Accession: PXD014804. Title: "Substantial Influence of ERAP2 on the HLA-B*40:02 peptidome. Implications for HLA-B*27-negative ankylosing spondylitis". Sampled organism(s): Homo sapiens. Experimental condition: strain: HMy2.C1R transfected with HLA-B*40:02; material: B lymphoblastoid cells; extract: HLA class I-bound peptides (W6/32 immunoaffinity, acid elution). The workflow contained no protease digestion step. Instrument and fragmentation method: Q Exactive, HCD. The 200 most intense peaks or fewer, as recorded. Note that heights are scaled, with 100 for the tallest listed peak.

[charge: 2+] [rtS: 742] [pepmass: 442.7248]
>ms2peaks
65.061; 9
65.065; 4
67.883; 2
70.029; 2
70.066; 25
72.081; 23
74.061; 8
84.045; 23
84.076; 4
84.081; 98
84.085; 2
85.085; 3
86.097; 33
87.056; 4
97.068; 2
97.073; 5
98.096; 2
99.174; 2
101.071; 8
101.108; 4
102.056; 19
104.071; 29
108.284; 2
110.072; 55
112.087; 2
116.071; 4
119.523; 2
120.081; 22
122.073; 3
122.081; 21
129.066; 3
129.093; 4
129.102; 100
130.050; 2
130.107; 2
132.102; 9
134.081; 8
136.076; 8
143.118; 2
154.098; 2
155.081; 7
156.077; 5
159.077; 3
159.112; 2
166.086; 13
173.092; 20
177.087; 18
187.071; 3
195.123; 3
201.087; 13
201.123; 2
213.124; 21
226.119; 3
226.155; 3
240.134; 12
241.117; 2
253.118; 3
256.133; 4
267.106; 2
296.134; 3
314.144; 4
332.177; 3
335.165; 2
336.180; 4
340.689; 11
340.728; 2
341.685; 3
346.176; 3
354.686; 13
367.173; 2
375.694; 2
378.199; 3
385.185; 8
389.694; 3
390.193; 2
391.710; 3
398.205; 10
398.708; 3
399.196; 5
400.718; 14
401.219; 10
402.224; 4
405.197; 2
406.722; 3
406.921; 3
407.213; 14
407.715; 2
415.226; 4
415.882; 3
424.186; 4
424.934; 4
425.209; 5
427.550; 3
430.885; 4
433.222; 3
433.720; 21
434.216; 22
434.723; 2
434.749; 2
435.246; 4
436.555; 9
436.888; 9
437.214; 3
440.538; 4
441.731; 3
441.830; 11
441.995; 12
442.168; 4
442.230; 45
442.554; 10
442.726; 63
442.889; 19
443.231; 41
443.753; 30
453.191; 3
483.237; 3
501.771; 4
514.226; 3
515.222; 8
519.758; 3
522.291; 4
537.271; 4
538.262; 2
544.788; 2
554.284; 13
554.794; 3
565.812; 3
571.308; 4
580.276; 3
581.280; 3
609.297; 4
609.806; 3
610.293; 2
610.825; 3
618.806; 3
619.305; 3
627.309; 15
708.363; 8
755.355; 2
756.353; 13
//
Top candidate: KELEAHSA
Confidence: highly likely, 90%
Alternative assignments: -
Mods: none
Chemical formula: C37H61N11O14
Theoretical neutral mass: 883.4399 Da
Share of listed intensity explained: 41%
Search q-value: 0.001
Observed mass: 883.435 Da
Annotated peaks: 177.087 y2, 314.144 y3, 385.185 y4, 514.226 y5, 627.309 y6, 756.353 y7, 571.308 b5, 708.363 b6, 354.686 b6^2, 398.205 b7^2, 159.077 y2-H2O, 296.134 y3-H2O, 367.173 y4-H2O, 609.297 y6-H2O, 240.134 b2-H2O, 241.117 b2-NH3, 483.237 b4-NH3, 554.284 b5-NH3, 346.176 b6-NH3^2, 389.694 b7-NH3^2, 101.108 a1, 433.720 prec-H2O^2, 434.216 prec-NH3^2, 442.726 prec^2, 84.045 imm E-H2O, 84.081 imm K-NH3, 86.097 imm L/I, 102.056 imm E, 110.072 imm H, 85.085 imm K-NH3 iso1, 390.193 b7-NH3^2 iso1, 398.708 b7^2 iso1, 443.231 prec^2 iso1